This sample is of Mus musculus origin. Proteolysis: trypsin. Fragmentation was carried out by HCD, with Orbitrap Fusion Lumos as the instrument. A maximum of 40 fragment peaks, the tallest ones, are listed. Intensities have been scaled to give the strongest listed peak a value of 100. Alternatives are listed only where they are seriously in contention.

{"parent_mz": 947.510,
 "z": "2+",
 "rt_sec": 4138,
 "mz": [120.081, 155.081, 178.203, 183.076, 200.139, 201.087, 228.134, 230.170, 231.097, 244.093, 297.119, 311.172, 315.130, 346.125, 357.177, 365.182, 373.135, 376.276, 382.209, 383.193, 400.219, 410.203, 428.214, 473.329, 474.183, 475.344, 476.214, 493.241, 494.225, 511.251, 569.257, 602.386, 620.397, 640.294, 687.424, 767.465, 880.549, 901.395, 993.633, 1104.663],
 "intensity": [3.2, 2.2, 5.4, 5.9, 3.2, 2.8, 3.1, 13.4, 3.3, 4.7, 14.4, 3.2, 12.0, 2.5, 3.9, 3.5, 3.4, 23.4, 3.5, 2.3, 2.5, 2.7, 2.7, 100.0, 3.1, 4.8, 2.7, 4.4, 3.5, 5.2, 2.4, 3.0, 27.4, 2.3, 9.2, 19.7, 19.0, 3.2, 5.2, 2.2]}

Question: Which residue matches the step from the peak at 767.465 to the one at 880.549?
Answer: Taking the difference yields 113.084, in agreement with leucine or isoleucine (L/I), residue mass 113.084.

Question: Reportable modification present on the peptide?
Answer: Yes: a TMT 6/10/11-plex tag on K14.

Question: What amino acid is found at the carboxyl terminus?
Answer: It is lysine (K).

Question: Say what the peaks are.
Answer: y1 (376.276) | y2 (473.329) | y3 (620.397) | y4 (767.465) | y5 (880.549) | y6 (993.633) | b2 (201.087) | b3 (315.130) | b4 (428.214) | b8 (901.395) | y3-H2O (602.386) | y7-NH3 (1104.663) | b2-H2O (183.076) | b3-H2O (297.119) | b4-H2O (410.203) | b5-H2O (511.251) | b6-H2O (640.294) | a4 (400.219) | internal NL-CO (200.139) | internal NL (228.134) | internal TE (231.097) | internal DQ (244.093) | internal TED (346.125) | internal DQI (357.177) | internal EDQ (373.135) | internal TEDQ (474.183) | immonium F (120.081) | tag ion (230.170)

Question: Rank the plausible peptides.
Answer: EANLTEDQILFFPK(+229.16)
Est. probability: 0.99

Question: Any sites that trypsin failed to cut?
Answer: Missed sites: 0.

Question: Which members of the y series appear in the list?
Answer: y1, y2, y3, y4, y5 and y6.